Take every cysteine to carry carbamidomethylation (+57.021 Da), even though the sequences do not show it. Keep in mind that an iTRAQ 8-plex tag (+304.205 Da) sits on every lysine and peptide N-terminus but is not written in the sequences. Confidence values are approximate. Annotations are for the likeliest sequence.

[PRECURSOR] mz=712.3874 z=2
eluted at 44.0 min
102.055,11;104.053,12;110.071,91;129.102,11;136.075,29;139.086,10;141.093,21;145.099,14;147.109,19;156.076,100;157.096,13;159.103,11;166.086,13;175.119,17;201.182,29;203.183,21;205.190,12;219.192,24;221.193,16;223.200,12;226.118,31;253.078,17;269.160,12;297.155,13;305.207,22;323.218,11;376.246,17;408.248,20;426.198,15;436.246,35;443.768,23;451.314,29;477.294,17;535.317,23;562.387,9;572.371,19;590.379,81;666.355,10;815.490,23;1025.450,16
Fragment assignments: y1 (166.086), b1 (376.246), b2 (477.294), b3 (590.379), b5 (815.490), b3-H2O (572.371), a3 (562.387), Imm-E (102.055)
Proposed sequence: ATLPQAESGVF (prob. 0.99)
Modified residues: only the fixed ones
Molecular formula: C57[13C]7H102N15[15N]O20
Calculated monoisotopic mass: 1422.7661 Da
Explained intensity: 20%
Cleavages seen: 5 of 10
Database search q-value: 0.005
Measured neutral mass: 1422.760 Da

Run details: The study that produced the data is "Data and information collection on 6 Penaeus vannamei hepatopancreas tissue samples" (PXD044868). This sample is of Penaeus vannamei origin. Sample conditions: material: hepatopancreas; treatment: white spot syndrome virus infection; time: 12 h post infection. Cleaved with trypsin. The data come from Q Exactive HF.